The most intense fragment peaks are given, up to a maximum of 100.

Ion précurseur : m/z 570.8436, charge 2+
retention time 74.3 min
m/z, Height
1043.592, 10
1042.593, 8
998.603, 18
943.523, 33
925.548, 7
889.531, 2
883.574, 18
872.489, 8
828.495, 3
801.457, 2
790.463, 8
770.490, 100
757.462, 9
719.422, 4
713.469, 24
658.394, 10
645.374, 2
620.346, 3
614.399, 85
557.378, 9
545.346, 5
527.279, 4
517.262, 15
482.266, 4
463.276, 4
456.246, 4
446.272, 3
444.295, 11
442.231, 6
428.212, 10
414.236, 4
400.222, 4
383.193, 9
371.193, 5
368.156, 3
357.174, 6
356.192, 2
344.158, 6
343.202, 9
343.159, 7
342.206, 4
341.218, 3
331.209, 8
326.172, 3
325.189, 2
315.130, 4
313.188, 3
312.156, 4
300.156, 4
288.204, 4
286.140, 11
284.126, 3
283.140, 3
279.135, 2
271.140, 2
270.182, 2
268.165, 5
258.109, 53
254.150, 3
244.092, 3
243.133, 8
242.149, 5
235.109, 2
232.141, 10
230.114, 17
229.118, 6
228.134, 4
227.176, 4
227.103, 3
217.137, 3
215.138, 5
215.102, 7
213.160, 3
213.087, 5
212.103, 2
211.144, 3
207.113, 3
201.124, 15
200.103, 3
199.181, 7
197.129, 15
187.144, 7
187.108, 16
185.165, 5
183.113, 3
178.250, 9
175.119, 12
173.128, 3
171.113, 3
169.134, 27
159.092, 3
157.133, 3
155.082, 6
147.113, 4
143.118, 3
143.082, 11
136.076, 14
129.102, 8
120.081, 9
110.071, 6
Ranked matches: {"AADLGVGLIVGR": 0.99}
PTMs: none; Calculated monoisotopic mass: 1139.6663 Da; Precursor error: +5.6 ppm; Matched intensity: 52%; Bond coverage: 10 of 11; From protein: Nitrilase/cyanide hydratase and apolipoprotein N-acyltransferase (Moth_2086, Q2RGR0); Position in protein: 71-82
Explained peaks: {"b2": 143.082, "LG-CO internal": 143.118, "LG internal": 171.113, "y1": 175.119, "IV-CO internal": 185.165, "LI-CO internal": 199.181, "DL-CO internal": 201.124, "IV internal": 213.160, "LI internal": 227.176, "DL internal": 229.118, "a3": 230.114, "y2": 232.141, "b3": 258.109, "LGV internal": 270.182, "DLG internal": 286.140, "ADL internal": 300.156, "y3": 331.209, "b4": 371.193, "a5": 400.222, "b5": 428.212, "y4": 444.295, "b6": 527.279, "y5": 557.378, "y6": 614.399, "y7": 713.469, "y8": 770.490, "y9": 883.574, "y10": 998.603}

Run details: The origin of the sample is Moorella thermoacetica ATCC 39073. The sample: strain: ATCC 39073. Digestion protease: trypsin. These are HCD spectra acquired on Orbitrap Fusion Lumos.